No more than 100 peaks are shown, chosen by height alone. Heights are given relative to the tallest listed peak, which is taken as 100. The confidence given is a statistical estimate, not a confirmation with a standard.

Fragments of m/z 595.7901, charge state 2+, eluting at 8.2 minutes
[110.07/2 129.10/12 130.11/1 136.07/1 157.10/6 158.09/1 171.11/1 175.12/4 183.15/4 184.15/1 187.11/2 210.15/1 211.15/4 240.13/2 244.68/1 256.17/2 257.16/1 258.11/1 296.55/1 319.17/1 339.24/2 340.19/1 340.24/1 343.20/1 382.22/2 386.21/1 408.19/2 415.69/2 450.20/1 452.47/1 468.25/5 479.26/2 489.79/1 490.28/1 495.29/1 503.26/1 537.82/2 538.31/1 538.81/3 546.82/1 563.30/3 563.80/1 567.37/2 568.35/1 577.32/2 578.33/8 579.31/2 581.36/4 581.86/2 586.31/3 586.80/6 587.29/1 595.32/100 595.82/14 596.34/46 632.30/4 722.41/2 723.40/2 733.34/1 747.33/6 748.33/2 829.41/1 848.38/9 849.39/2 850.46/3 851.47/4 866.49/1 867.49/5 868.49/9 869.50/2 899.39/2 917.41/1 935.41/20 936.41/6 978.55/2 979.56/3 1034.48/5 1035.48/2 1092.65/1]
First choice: GVVSTDEEQAR, probability 0.99
Modified residues: none | Elemental formula: C47H79N15O21 | Mass error: +6.8 ppm | Cleavages seen: 7 of 10 | Protein match: Uncharacterized protein (DEACI_1521, A0A8S0W3E3) | Residues: 164-174 | Organism: Acididesulfobacillus acetoxydans | Measured neutral mass: 1189.566 Da | Stretches of unproven order: G1-V2, E8-A10
Fragment ions: 935.41 [y8]; 129.10 [a2]; 848.38 [y7]; 936.41 [y8 isotope]; 747.33 [y6]; 157.10 [b2]; 1034.48 [y9]; 632.30 [y5]; 175.12 [y1]; 256.17 [b3]; 849.39 [y7 isotope]; 1035.48 [y9 isotope]; 748.33 [y6 isotope]; 415.69 [y7-H2O 2+]; 503.26 [y4]; 158.09 [y1-NH3]; 917.41 [y8-H2O]; 343.20 [b4]; 130.11 [a2 isotope]

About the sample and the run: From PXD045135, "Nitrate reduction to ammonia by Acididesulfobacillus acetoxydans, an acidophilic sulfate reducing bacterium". Organism of origin: Acididesulfobacillus acetoxydans. Recorded for this sample: strain: DSM 29876; material: cells; medium: anoxic basal medium with glycerol and yeast extract; time: mid-exponential phase; treatment: sulfate as electron acceptor (20 mM sulfate). Digested with trypsin. Fragmentation by HCD; spectra measured on Orbitrap Exploris 480.